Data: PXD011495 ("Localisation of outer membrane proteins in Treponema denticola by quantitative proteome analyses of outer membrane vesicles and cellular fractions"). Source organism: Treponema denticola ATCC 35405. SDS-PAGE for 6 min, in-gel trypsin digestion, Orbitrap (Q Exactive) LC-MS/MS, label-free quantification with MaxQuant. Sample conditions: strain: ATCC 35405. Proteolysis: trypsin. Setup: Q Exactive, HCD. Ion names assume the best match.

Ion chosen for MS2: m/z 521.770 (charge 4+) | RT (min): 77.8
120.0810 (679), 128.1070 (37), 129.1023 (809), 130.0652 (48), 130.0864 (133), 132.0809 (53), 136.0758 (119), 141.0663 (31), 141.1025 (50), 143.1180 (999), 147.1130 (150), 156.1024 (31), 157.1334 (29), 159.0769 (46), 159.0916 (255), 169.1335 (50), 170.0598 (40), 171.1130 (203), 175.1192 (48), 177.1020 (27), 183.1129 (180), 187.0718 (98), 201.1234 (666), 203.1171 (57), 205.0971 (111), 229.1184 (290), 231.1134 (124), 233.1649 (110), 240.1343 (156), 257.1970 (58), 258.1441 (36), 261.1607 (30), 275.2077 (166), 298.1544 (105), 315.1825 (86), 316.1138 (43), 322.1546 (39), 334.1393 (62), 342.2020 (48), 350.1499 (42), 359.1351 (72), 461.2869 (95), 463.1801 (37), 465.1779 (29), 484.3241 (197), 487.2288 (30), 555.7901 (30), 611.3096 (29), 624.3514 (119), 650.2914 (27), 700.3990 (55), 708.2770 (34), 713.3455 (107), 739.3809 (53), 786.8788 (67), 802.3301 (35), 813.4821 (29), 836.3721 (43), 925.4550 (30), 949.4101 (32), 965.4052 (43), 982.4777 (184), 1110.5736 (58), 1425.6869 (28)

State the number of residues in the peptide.
17 residues long.

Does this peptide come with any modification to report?
None.

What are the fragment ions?
143.1180 a2, 129.1023 y1-H2O, 120.0810 F immonium, 201.1234 internal LD-CO, 229.1184 internal LD, 159.0916 W immonium, 171.1130 b2, 982.4777 y7, 275.2077 y2, 240.1343 internal EK-H2O, 147.1130 y1, 130.0864 y1-NH3, 624.3514 y4, 136.0758 Y immonium, 205.0971 internal FG, 233.1649 internal LF-CO, 713.3455 y11^2, 187.0718 internal GE, 461.2869 y3, 315.1825 internal WK, 359.1351 internal GWD, 786.8788 y12^2, 334.1393 internal FGE, 1110.5736 y8, 257.1970 y2-H2O, 739.3809 y5, 342.2020 internal LLD, 159.0769 internal GE-CO, 316.1138 internal GEE, 350.1499 internal YW, 322.1546 internal YW-CO, 463.1801 internal FGEE, 258.1441 internal EK, 555.7901 y8^2, 261.1607 internal LF, 487.2288 internal KGWD, 925.4550 y6, 611.3096 y9-H2O^2, 465.1779 internal WDY, 1425.6869 y11, 177.1020 internal FG-CO

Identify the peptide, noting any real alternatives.
GLLDLFGEEKGWDYWKK (0.99)

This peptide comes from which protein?
ABC transporter, periplasmic substrate-binding protein (TDE_0386, Q73QQ7), residues 180 to 196.

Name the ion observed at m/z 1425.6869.
The identity of the m/z 1425.6869 peak is y11: the last 11 residues (GEEKGWDYWKK), charge 1+.

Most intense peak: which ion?
The peak at m/z 143.1180 is a2: the first 2 residues (GL), charge 1+, minus CO.

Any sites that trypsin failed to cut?
2 altogether: after K10 and K16.